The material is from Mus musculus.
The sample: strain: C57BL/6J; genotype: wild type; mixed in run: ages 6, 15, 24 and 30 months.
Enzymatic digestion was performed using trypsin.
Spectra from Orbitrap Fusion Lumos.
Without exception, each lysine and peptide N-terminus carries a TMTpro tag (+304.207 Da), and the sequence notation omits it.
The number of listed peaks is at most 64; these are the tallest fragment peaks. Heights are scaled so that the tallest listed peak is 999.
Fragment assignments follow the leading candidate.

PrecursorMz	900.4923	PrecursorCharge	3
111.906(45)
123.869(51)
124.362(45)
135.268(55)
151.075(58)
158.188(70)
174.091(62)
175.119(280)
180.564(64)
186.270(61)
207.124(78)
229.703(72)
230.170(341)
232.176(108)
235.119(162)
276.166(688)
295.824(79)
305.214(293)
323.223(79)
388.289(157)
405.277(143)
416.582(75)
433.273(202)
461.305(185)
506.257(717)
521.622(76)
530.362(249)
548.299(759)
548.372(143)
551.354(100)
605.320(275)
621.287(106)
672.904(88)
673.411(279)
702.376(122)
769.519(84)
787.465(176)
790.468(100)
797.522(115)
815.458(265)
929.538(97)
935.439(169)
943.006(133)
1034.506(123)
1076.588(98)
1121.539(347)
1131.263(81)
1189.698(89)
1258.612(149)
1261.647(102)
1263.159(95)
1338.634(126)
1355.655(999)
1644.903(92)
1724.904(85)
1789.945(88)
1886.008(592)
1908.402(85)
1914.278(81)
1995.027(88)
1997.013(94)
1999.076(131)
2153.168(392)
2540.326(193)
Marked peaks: 175.119 (y1 +R), 276.166 (y2 +T), 506.257 (y4 +TE), 621.287 (y5 +D), 935.439 (y8 +SLN), 1034.506 (y9 +V), 1121.539 (y10 +S), 1258.612 (y11 +H), 1355.655 (y12 +P), 943.006 (y14 2+ +PK), 1076.588 (y17 2+ +GPL), 433.273 (b1 +Q), 548.299 (b2 +D), 605.320 (b3 +G), 702.376 (b4 +P), 815.458 (b5 +L), 672.904 (b7 2+ +PK), 1338.634 (y12-NH3), 405.277 (a1), 787.465 (a5), 207.124 (int(PH-CO)), 235.119 (int(PH)), 530.362 (int(PK)), 305.214 (whole tag)
Candidate sequences:
  QDGPLPKPHSVSLNDTETR [99%]
Mods: only the fixed ones
Elemental formula: C104[13C]14H193N29[15N]4O38
Monoisotopic mass: 2698.4535 Da
Error: +0.6 ppm
Bond coverage: 14 of 18
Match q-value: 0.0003
Species: Mus musculus
Order not fixed by the main ion series: P6-K7, S12-N14, T16-E17